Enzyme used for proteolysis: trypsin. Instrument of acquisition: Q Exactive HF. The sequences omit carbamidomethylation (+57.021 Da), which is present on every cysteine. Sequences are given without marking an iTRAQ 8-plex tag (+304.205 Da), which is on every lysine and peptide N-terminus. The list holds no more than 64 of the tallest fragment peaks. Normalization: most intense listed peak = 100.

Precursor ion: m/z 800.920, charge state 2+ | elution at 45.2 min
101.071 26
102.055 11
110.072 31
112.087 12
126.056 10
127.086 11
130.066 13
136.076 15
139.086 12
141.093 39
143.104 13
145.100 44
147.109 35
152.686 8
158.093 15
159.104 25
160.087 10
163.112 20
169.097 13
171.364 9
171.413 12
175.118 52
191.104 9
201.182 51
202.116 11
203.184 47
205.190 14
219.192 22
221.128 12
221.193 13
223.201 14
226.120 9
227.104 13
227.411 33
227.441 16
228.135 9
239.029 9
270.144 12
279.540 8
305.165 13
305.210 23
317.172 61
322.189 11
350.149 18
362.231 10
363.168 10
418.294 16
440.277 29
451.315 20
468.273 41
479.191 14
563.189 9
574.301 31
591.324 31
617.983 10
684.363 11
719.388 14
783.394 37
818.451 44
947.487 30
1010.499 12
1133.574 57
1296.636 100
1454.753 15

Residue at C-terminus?
Arginine, R.

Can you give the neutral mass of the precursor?
Mass (neutral) 1599.825 Da, computed as (m/z − 1.00728) × 2.

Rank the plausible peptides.
YWEVQPATFR
Certainty: 99%

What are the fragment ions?
101.071 is immonium Q | 102.055 is immonium E | 112.087 is immonium R-NH3 | 136.076 is immonium Y | 158.093 is y1-NH3 | 175.118 is y1 | 270.144 is int. PAT | 305.165 is y2-NH3 | 305.210 is tag ion | 322.189 is y2 | 440.277 is a1 | 468.273 is b1 | 574.301 is y5-NH3 | 591.324 is y5 | 719.388 is y6 | 783.394 is b3 | 818.451 is y7 | 947.487 is y8 | 1133.574 is y9

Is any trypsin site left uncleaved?
Count: 0.

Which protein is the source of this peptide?
Biglycan (BGN, A0A452DTM3), residues 349 to 358; it is shared, with other genes numbering 2.

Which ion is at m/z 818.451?
The m/z 818.451 peak is y7, meaning the last 7 residues (VQPATFR), charge 1+.

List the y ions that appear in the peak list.
y1, y2, y5, y6, y7, y8 and y9.